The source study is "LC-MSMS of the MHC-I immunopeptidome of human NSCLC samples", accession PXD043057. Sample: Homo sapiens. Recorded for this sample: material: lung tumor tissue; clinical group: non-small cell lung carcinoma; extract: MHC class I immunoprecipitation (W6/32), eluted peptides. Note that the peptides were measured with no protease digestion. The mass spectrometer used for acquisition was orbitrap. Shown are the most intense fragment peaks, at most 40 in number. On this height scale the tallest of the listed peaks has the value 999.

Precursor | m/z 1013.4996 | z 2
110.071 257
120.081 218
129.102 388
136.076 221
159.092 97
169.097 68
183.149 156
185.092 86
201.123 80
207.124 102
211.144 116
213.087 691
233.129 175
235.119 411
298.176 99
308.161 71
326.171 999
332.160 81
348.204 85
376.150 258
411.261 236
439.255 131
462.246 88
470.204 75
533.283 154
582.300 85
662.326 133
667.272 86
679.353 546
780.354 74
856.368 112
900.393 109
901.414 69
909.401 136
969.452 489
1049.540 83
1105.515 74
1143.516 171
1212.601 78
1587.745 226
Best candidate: LPDLPYDYGALEPHINAQ, 99%
Precursor error: +0.1 ppm
Matched intensity: 71%
Protein: Superoxide dismutase [Mn], mitochondrial (SOD2, P04179)
Protein positions: 28-45
Measured neutral mass: 2024.985 Da
Order not shown by the fragments: L1-P2, P5-D7, G9-A10, L11-E12, H14-I15, N16-Q18
Matched peaks:
b3: 326.171
PD internal: 213.087
y6: 679.353
PH internal: 235.119
PYD internal: 376.150
immonium H: 110.071
a4: 411.261
y14: 1587.745
immonium Y: 136.076
a2: 183.149
PHINA internal: 533.283
y6-NH3: 662.326
b4: 439.255
b2: 211.144
PH-CO internal: 207.124
a3: 298.176
PHIN internal: 462.246
PD-CO internal: 185.092
PYDYGA internal: 667.272
y5: 582.300
PHI internal: 348.204
y10: 1049.540
y3: 332.160
y11: 1212.601
b10: 1105.515
b3-H2O: 308.161